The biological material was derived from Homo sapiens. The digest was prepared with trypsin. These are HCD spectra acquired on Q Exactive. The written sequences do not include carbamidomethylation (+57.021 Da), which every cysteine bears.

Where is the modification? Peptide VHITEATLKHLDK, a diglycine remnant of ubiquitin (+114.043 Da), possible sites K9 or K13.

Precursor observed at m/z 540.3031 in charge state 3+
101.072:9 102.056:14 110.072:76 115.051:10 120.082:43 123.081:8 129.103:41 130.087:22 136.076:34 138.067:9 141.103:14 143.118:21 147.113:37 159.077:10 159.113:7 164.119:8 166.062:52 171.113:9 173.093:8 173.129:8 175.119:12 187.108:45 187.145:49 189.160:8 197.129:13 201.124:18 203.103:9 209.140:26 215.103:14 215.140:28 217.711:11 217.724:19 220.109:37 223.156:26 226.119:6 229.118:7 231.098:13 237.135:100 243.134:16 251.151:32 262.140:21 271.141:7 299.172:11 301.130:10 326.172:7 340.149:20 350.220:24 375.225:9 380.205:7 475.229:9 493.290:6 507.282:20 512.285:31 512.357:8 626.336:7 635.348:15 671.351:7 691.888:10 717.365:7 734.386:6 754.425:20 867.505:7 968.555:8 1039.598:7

The site is K9, that is, VHITEATLK[+114.0429]HLDK. The assignment to K9 agrees with y1 at 147.113, y2 at 262.140 and y4 at 512.285, while the assignment to K13 does not.

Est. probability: 0.99
Peaks accounted for:
147.11  y1
262.14  y2
375.23  y3
512.29  y4
754.43  y5
867.51  y6
968.56  y7
1039.60  y8
635.35  y10++
691.89  y11++
507.28  y12+++
237.14  b2
350.22  b3
129.10  y1-H2O
130.09  y1-NH3
626.34  y10-H2O++
734.39  b7-H2O
209.14  a2
493.29  internal LK[+114.0429]H
102.06  imm E
110.07  imm H